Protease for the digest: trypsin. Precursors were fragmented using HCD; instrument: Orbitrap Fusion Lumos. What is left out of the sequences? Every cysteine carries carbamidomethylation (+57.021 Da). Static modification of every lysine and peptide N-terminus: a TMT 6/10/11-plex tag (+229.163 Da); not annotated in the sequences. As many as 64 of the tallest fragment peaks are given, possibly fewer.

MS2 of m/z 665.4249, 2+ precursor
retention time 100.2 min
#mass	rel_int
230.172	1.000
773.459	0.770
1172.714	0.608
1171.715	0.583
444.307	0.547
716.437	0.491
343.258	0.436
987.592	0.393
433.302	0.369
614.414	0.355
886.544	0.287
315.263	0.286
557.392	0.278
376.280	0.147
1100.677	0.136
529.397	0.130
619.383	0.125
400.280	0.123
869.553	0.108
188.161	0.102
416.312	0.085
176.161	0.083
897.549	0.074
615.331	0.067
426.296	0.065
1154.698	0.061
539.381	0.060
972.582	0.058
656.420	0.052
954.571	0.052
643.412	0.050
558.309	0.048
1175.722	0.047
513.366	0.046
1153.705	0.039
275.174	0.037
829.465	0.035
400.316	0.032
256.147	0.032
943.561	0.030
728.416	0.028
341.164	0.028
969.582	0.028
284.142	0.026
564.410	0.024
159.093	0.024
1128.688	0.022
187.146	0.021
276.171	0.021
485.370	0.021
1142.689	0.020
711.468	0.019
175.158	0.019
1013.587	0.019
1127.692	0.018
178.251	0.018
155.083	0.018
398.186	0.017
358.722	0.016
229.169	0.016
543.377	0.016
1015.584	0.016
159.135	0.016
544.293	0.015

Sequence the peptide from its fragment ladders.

The precursor appears at m/z 665.4249 with charge 2+; its neutral mass is 1328.835 Da.

y series, read from the C-terminus, beginning at water plus a proton (19.018):
y1 376.280: +357.262 = K(+229.16)
y2 433.302: +57.022 = G
y3 619.383: +186.081 = W
y4 716.437: +97.054 = P
y5 773.459: +57.022 = G
y6 886.544: +113.085 = L/I
y7 987.592: +101.048 = T
The whole peptide (MH+) lies 342.25 above the last y ion, matching L/I with the terminal +229.16

The b-ion series, read from the N-terminus, with a start of 1.007 (one proton):
b1 343.258: +342.251 = L/I with the terminal +229.16
b2 444.307: +101.049 = T
b3 557.392: +113.085 = L/I
b4 614.414: +57.022 = G
b5 711.468: +97.054 = P
b6 897.549: +186.081 = W
b7 954.571: +57.022 = G
Taking water and the last b ion from MH+ leaves 357.26 = K(+229.16)

The matched sequence, LTLGPWGK, has a theoretical mass of 1328.822 Da. Telling L from I takes more than these masses.

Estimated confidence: almost certain, 99%
Assigned peaks: 376.28 is y1; 433.30 is y2; 619.38 is y3; 716.44 is y4; 358.72 is y4++; 773.46 is y5; 886.54 is y6; 987.59 is y7; 343.26 is b1; 444.31 is b2; 557.39 is b3; 614.41 is b4; 711.47 is b5; 897.55 is b6; 954.57 is b7; 969.58 is y7-H2O; 426.30 is b2-H2O; 539.38 is b3-H2O; 315.26 is a1; 416.31 is a2; 529.40 is a3; 869.55 is a6; 656.42 is precursor-H2O++; 155.08 is GP internal; 256.15 is PW-CO internal; 284.14 is PW internal; 341.16 is GPW internal; 398.19 is GPWG internal; 159.09 is immonium W; 230.17 is tag ion